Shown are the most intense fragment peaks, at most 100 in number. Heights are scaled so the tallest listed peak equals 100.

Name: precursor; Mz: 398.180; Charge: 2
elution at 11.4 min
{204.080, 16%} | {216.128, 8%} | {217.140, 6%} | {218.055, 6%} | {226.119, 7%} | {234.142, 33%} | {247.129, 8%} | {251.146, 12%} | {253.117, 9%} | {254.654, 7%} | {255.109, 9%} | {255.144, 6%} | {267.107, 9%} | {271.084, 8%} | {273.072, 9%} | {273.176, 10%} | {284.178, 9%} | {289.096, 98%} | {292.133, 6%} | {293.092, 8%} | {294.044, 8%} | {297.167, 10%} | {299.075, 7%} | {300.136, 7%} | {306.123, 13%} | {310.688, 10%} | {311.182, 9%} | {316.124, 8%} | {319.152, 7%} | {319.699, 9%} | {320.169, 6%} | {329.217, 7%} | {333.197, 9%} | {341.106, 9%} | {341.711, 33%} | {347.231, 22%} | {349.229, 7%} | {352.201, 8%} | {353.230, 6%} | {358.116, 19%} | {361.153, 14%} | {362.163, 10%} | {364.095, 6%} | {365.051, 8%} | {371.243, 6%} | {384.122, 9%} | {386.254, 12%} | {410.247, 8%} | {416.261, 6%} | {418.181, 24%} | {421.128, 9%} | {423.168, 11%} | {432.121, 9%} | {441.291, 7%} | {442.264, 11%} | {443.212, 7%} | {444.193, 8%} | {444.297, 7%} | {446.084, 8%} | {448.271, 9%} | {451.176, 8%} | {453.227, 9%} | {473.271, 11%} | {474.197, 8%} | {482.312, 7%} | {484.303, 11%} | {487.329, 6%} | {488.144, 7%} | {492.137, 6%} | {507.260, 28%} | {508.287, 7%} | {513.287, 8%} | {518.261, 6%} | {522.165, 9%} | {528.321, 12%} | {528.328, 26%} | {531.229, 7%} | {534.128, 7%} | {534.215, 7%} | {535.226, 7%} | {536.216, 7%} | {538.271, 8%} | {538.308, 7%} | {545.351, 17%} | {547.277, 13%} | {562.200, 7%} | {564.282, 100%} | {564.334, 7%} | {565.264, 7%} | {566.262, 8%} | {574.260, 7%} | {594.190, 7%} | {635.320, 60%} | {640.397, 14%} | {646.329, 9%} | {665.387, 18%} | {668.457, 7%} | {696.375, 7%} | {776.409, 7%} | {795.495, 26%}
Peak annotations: 204.080 = a2, 234.142 = y2, 271.084 = b3-H2O, 289.096 = b3, 329.217 = y3-H2O, 347.231 = y3, 361.153 = int(C[+57.0215]IS), 507.260 = y4, 564.282 = y5, 635.320 = y6
Sequence: C[+57.0215]AGC[+57.0215]ISK, probability 0.99
Intensity explained: 32%; Bond coverage: 5 of 6; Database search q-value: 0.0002; Protein: E1-E2 cation pump ATPase fixI (fixI, A0A0H3C6P0); Protein's organism: Caulobacter vibrioides; Residues whose order the peaks leave open: S6-K7

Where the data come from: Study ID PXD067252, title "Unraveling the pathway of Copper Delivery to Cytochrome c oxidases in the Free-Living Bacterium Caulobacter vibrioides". Sample origin: Caulobacter vibrioides NA1000. Sample conditions: strain: NA1000; material: whole cells. Protease: trypsin. Instrument | timsTOF Pro.